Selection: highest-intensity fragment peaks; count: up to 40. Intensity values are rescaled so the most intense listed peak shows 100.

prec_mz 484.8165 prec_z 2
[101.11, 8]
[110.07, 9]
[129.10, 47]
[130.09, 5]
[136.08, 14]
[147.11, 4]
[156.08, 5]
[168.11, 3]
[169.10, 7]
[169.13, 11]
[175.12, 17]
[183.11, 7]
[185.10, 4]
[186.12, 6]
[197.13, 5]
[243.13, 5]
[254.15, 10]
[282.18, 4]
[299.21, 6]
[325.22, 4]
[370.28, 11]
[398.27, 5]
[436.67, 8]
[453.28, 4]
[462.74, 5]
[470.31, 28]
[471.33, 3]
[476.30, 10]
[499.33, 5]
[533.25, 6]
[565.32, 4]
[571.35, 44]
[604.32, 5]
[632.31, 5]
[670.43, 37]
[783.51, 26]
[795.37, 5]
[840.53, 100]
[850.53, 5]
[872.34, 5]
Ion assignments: 175.12 (y1), 470.31 (y4), 571.35 (y5), 670.43 (y6), 783.51 (y7), 840.53 (y8), 186.12 (b2), 299.21 (b3), 398.27 (b4), 499.33 (b5), 453.28 (y4-NH3), 168.11 (b2-H2O), 169.10 (b2-NH3), 282.18 (b3-NH3), 101.11 (a1), 370.28 (a4), 471.33 (a5), 476.30 (p-NH3^2+), 169.13 (PV-CO internal), 197.13 (PV internal)
Peptide call: KGLVTPVVR, confident
PTMs: none; Precursor error: +0.6 ppm; Share of listed intensity explained: 68%; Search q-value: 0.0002; Protein's organism: Saccharomyces cerevisiae; Termini: one end was not made by the enzyme; Stretches of unproven order: P6-V8

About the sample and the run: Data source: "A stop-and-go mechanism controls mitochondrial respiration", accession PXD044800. The sample was taken from Saccharomyces cerevisiae. Peptides were generated by digestion with trypsin. Instrument of acquisition: Orbitrap Exploris 480.